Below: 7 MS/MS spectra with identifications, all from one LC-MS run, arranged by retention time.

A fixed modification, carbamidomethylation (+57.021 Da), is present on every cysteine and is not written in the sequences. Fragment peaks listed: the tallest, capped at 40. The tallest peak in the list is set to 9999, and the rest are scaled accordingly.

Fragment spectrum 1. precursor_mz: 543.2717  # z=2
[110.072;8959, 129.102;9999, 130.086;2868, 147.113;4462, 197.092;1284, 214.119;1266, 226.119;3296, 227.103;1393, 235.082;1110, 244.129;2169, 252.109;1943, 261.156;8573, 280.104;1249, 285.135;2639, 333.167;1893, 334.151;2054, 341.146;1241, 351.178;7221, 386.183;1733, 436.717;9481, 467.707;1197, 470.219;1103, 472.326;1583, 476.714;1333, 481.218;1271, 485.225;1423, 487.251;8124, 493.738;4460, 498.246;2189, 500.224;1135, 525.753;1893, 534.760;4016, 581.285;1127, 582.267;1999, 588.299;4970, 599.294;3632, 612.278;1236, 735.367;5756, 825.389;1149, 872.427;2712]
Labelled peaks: y1-H2O+ = 129.10, y7++ = 436.72, H immonium = 110.07, y2+ = 261.16, y4+ = 487.25, b3+ = 351.18, y6+ = 735.37, y5+ = 588.30, y1+ = 147.11, y8++ = 493.74, p-NH3++ = 534.76, b5+ = 599.29, y1-NH3+ = 130.09, y7+ = 872.43, int(HF) = 285.14, b4+ = 498.25, y4++ = 244.13, b3-NH3+ = 334.15, b5-NH3+ = 582.27, int(NH) = 252.11, b3-H2O+ = 333.17, int(HFT) = 386.18, y8-NH3++ = 485.23, int(PE) = 227.10, b2-NH3+ = 197.09, b4-NH3+ = 481.22, b2+ = 214.12, int(PEN) = 341.15, b7+ = 825.39, int(NHFT) = 500.22, b5-H2O+ = 581.29, b8++ = 470.22
Candidates, best first:
  VNHFTPENK [0.99]
Formula: C48H72N14O15; Monoisotopic mass: 1084.5302 Da; Mass error: -1.2 ppm; Explained intensity: 90%

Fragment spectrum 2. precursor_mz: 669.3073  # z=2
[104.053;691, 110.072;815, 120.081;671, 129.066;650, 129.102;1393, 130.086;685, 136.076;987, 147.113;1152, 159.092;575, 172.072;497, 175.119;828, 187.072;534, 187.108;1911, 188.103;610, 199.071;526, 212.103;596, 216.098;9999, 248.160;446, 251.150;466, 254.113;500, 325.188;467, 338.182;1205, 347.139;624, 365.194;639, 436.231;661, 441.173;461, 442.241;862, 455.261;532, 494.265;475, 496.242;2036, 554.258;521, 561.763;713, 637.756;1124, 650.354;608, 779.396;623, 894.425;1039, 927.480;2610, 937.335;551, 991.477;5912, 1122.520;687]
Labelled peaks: b2+ = 216.10, y9+ = 991.48, y9-CH4SO+ = 927.48, y9++ = 496.24, y1-H2O+ = 129.10, y1+ = 147.11, y8+ = 894.43, y10++ = 561.76, M immonium = 104.05, y10+ = 1122.52, y1-NH3+ = 130.09, b3+ = 347.14, y7+ = 779.40, a2+ = 188.10, y6+ = 650.35, int(EG) = 187.07, b2-NH3+ = 199.07, y4+ = 494.27, y2+ = 248.16
Candidates, best first:
  TNMPDEGVM[Oxidation]VTK [0.99]
Formula: C54H92N14O21S2; Monoisotopic mass: 1336.6003 Da; Mass error: -0.2 ppm; Explained intensity: 67%

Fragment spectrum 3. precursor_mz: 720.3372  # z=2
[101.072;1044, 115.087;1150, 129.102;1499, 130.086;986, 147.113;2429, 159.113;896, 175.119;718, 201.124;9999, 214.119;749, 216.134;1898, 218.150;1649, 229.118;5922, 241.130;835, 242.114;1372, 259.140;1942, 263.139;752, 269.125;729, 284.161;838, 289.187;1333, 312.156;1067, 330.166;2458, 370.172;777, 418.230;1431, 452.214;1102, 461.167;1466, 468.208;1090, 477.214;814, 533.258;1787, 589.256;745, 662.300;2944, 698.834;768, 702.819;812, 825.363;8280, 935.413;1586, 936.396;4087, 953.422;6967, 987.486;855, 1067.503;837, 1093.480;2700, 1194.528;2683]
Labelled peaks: a2+ = 201.12, y7+ = 825.36, y8+ = 953.42, b2+ = 229.12, y8-NH3+ = 936.40, y6+ = 662.30, y9-NH3+ = 1093.48, y10-NH3+ = 1194.53, b3+ = 330.17, y1+ = 147.11, int(TR[Deamidated]) = 259.14, y5+ = 533.26, y2+ = 218.15, y8-H2O+ = 935.41, y1-H2O+ = 129.10, y4+ = 418.23, y3+ = 289.19, y8-H2O++ = 468.21, b3-H2O+ = 312.16, Q immonium = 101.07, y1-NH3+ = 130.09, int(TR[Deamidated]-H2O) = 241.13, y8++ = 477.21
Candidates, best first:
  DLTR[Deamidated]QYEDEAAK [0.99]
Formula: C60H94N16O25; Monoisotopic mass: 1438.6576 Da; Mass error: +1.6 ppm; Explained intensity: 80%

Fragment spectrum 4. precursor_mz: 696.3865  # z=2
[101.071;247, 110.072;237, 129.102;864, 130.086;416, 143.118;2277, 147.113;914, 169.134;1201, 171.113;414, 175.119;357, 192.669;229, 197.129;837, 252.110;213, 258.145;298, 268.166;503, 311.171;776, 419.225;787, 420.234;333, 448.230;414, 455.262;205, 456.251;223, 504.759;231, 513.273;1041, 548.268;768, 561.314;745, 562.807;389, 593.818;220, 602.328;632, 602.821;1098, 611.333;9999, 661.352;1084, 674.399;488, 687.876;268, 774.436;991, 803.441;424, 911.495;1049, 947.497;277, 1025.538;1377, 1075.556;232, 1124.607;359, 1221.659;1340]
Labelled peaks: y11++ = 611.33, a2+ = 143.12, y9+ = 1025.54, y11+ = 1221.66, int(PV-CO) = 169.13, y11-NH3++ = 602.82, y6+ = 661.35, y8+ = 911.50, y9++ = 513.27, y7+ = 774.44, y1+ = 147.11, y1-H2O+ = 129.10, int(PV) = 197.13, y4+ = 419.23, int(PVN) = 311.17, y5+ = 548.27, int(PVNHL) = 561.31, y11-H2O++ = 602.33, b3+ = 268.17, int(PVNHLI) = 674.40, y1-NH3+ = 130.09, b2+ = 171.11, int(PVNH) = 448.23, y10++ = 562.81, y10+ = 1124.61, y2-NH3+ = 258.15, p-NH3++ = 687.88, Q immonium = 101.07, H immonium = 110.07, y9-NH3++ = 504.76, y8++ = 456.25, int(NH) = 252.11
Candidates, best first:
  GIPVNHLIEGSQK [0.99]
Formula: C61H102N18O19; Monoisotopic mass: 1390.7569 Da; Mass error: +1.1 ppm; Explained intensity: 93%

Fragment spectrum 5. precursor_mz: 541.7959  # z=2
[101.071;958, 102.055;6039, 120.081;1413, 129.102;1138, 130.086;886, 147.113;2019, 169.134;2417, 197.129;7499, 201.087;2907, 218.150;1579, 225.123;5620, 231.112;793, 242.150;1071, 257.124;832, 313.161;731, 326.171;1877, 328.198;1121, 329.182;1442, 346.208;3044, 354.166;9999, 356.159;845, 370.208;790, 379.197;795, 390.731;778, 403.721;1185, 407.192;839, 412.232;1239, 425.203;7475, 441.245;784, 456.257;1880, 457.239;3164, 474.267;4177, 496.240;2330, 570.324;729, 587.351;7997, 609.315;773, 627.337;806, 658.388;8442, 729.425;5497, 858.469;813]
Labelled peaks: b3+ = 354.17, y6+ = 658.39, y5+ = 587.35, a2+ = 197.13, b4+ = 425.20, E immonium = 102.06, b2+ = 225.12, y7+ = 729.43, y4+ = 474.27, y4-NH3+ = 457.24, y3+ = 346.21, int(EA) = 201.09, b5+ = 496.24, y1+ = 147.11, y4-H2O+ = 456.26, a3+ = 326.17, y2+ = 218.15, y3-NH3+ = 329.18, y1-H2O+ = 129.10, y3-H2O+ = 328.20, int(LQ) = 242.15, Q immonium = 101.07, y1-NH3+ = 130.09, b4-H2O+ = 407.19, int(QQ) = 257.12, y8+ = 858.47, int(LQQ) = 370.21, int(ALQQ) = 441.25, y5-NH3+ = 570.32
Candidates, best first:
  [Gln->pyro-Glu]-QLEAALQQAK [0.99]
Formula: C47H79N13O16; Monoisotopic mass: 1081.5768 Da; Mass error: +0.4 ppm; Explained intensity: 89%

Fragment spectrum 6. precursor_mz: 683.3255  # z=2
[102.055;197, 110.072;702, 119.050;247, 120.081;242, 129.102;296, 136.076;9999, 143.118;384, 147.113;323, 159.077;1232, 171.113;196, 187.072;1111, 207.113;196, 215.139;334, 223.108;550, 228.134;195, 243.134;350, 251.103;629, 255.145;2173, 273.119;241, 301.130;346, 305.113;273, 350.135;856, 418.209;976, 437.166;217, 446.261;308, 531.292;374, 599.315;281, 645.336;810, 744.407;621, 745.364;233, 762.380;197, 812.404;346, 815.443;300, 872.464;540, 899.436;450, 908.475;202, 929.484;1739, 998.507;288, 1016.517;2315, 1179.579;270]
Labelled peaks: Y immonium = 136.08, y10+ = 1016.52, y2+ = 255.15, y9+ = 929.48, a2+ = 159.08, b2+ = 187.07, y3+ = 418.21, b3+ = 350.14, y5+ = 645.34, H immonium = 110.07, int(YS) = 251.10, y6+ = 744.41, int(YS-CO) = 223.11, y8+ = 872.46, int(AV-CO) = 143.12, y4+ = 531.29, int(YH) = 301.13, y7+ = 815.44, y10-H2O+ = 998.51, y11+ = 1179.58, int(SGGA) = 273.12, b4+ = 437.17, int(AV) = 171.11, int(NL) = 228.13
Candidates, best first:
  DAYSGGAVNLYHV [0.99]
Formula: C61H88N16O20; Monoisotopic mass: 1364.6361 Da; Mass error: +0.3 ppm; Explained intensity: 86%

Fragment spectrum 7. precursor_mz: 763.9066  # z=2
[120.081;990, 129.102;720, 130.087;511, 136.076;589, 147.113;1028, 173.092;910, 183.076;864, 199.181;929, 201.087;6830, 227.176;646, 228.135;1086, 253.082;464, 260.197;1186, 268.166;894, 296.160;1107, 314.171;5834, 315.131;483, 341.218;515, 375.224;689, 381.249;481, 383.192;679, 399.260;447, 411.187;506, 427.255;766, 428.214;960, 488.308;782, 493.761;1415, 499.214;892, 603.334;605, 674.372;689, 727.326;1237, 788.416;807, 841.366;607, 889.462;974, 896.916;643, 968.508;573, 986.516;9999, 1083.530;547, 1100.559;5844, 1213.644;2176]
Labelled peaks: y9+ = 986.52, b2+ = 201.09, y10+ = 1100.56, b3+ = 314.17, y11+ = 1213.64, y9++ = 493.76, y2+ = 260.20, b3-H2O+ = 296.16, int(IN) = 228.14, y1+ = 147.11, y8+ = 889.46, int(II-CO) = 199.18, a2+ = 173.09, int(PTNAD) = 499.21, b2-H2O+ = 183.08, y7+ = 788.42, y4+ = 488.31, b4+ = 427.26, y1-H2O+ = 129.10, y3+ = 375.22, y6+ = 674.37, int(II) = 227.18, y5+ = 603.33, y9-H2O+ = 968.51, y10-NH3+ = 1083.53, int(IIN) = 341.22, y1-NH3+ = 130.09, a4+ = 399.26
Candidates, best first:
  EAIINPTNADIDLK [0.99]
Formula: C66H111N17O24; Monoisotopic mass: 1525.7988 Da; Mass error: -0.1 ppm; Explained intensity: 85%

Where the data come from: Sample: Homo sapiens. Experimental condition: material: saliva; clinical group: healthy; fraction: 4. Ions fragmented via HCD.